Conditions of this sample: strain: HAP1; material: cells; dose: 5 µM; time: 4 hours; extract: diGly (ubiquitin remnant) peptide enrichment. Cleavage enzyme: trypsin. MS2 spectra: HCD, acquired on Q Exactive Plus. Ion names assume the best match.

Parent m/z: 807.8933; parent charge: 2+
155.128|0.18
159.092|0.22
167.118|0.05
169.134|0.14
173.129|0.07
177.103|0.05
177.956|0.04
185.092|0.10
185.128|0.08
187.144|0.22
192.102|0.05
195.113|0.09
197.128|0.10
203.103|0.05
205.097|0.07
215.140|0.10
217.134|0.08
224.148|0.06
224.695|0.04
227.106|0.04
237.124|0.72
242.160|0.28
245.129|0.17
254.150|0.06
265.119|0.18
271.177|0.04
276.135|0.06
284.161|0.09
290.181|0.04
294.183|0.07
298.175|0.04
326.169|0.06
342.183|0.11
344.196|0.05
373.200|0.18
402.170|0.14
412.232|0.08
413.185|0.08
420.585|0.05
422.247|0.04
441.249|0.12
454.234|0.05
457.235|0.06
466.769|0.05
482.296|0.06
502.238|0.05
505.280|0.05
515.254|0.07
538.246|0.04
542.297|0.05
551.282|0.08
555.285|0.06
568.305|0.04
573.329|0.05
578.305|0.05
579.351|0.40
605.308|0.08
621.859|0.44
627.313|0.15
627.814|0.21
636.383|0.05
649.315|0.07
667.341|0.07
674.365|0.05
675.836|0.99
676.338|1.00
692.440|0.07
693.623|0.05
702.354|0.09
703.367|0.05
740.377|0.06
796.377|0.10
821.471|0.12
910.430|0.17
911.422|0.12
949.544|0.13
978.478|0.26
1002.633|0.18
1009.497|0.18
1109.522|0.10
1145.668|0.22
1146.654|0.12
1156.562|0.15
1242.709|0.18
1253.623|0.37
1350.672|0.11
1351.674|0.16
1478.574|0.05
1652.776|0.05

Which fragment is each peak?
676.338 -> y_11++ M+1, 675.836 -> y_11++, 237.124 -> a_2, 1253.623 -> y_10, 242.160 -> y_2, 627.814 -> y_10++ M+1, 155.128 -> y_1, 1009.497 -> y_8, 265.119 -> b_2, 373.200 -> y_3, 910.430 -> y_7, 1351.674 -> y_11 M+1, 627.313 -> y_10++, 1156.562 -> y_9, 441.249 -> internal PPFV, 342.183 -> internal PPF, 1350.672 -> y_11, 796.377 -> y_6, 605.308 -> internal PFVNF, 649.315 -> y_5, 224.148 -> y_2-H2O, 502.238 -> y_4, 344.196 -> internal PFV

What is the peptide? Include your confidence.
1. TYPPFVNFFEMSK[Label:13C(6)15N(2)] (confidence 0.99)